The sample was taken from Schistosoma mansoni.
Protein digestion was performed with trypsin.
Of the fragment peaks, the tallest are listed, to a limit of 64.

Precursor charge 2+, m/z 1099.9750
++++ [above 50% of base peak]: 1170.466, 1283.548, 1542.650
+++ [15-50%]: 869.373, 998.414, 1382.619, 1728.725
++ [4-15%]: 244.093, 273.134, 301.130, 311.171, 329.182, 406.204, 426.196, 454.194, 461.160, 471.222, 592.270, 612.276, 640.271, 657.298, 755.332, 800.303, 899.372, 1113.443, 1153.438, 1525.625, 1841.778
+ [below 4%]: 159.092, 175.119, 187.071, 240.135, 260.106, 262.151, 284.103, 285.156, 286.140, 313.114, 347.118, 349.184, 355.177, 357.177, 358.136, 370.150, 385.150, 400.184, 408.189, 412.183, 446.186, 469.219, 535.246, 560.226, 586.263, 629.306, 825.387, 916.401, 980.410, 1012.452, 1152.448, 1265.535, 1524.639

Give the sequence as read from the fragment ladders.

Precursor m/z = 1099.9750, charge = 2+, neutral mass = 2197.935 Da.

y series read C-terminus first; origin at water plus a proton (19.018):
y1 175.119: +156.101 = R
y2 262.151: +87.032 = S
y3 349.184: +87.033 = S
y4 406.204: +57.020 = G
y5 535.246: +129.042 = E
y6 592.270: +57.024 = G
y7 755.332: +163.062 = Y
y8 869.373: +114.041 = N
y9 998.414: +129.041 = E
y10 1113.443: +115.029 = D
y11 1170.466: +57.023 = G
y12 1283.548: +113.082 = L/I
y13 1382.619: +99.071 = V
y14 1542.650: +160.031 = C(+57.02)
y15 1728.725: +186.075 = W
From: last y ion; to: whole peptide (MH+); difference: 470.22 = an unresolved gap

b series (read from the N-terminus; start 1.007, a proton):
b? 187.071: +186.064 = possibly W, or A + D, or E + G (order not shown)
b? 244.093: +57.022 = G
b? 357.177: +113.084 = L/I
b? 471.222: +114.045 = N
b? 657.298: +186.076 = W
b? 916.401: +259.103 = possibly C(+57.02) + V, or M + Q (order not shown)

Together the steps give (186.064 Da)GLNWC(+57.02)VLGDENYGEGSSR, with each open stretch written as its mass. L stands for leucine or isoleucine, which have the same mass.

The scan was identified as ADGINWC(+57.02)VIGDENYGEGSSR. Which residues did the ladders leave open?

- AD: calculated 186.064, observed 186.064
Its calculated mass is 2197.933 Da, and the precursor gives 2197.935.

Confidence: firm
Peak identities:
175.119	y1
262.151	y2
349.184	y3
406.204	y4
535.246	y5
592.270	y6
755.332	y7
869.373	y8
998.414	y9
1113.443	y10
1170.466	y11
1283.548	y12
1382.619	y13
1542.650	y14
1728.725	y15
187.071	b2
244.093	b3
357.177	b4
471.222	b5
657.298	b6
916.401	b8
980.410	y9-H2O
1152.448	y11-H2O
1153.438	y11-NH3
1265.535	y12-H2O
1524.639	y14-H2O
1525.625	y14-NH3
454.194	b5-NH3
640.271	b6-NH3
800.303	b7-NH3
899.372	b8-NH3
1012.452	b9-NH3
329.182	a4
629.306	a6
260.106	internal-C(+57.02)V
273.134	internal-NW-CO
285.156	internal-GIN
286.140	internal-DGI
301.130	internal-NW
347.118	internal-WC(+57.02)
400.184	internal-DGIN
446.186	internal-WC(+57.02)V
461.160	internal-NWC(+57.02)
560.226	internal-NWC(+57.02)V
159.092	imm W